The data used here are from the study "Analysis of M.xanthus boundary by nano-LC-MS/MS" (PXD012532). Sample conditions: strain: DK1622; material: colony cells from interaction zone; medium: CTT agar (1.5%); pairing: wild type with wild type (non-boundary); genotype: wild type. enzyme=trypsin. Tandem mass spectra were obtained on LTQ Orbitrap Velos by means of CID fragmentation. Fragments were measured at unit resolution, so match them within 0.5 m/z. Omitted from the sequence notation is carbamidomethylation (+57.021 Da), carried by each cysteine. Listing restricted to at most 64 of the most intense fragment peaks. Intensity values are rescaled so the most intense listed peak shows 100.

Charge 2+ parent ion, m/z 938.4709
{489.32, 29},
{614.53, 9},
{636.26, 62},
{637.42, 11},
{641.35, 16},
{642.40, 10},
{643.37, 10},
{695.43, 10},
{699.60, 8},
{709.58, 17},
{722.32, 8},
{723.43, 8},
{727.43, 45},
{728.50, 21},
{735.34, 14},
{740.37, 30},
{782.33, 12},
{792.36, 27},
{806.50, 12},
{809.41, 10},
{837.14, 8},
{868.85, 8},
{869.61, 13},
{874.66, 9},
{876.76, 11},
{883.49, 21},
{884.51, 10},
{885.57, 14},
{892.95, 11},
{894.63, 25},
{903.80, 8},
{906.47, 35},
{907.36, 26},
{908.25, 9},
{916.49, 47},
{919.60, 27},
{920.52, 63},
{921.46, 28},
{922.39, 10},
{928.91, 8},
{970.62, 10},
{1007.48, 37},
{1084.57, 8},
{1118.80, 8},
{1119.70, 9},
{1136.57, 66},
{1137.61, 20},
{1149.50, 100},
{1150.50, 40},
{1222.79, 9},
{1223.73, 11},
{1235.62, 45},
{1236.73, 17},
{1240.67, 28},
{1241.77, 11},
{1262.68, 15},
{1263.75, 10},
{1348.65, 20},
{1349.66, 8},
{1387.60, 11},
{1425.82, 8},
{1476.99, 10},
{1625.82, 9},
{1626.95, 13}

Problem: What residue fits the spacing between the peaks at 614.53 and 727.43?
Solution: For a gap of 112.90, the match is leucine or isoleucine (L/I), with residue mass 113.08.

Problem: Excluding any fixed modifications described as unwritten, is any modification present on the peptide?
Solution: None.

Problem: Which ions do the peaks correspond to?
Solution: b5 614.53, b6 727.43, b6 isotope 728.50, y7 735.34, b7-H2O 806.50, y11 1149.50, y11 isotope 1150.50, y12 1262.68, y12 isotope 1263.75, y13 1425.82, y15 1625.82

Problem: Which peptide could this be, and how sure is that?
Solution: HITVYLPPGYTTAAESR (confidence 0.90)

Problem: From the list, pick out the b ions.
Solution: b5 and b6.

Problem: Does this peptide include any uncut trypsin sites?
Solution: None were missed.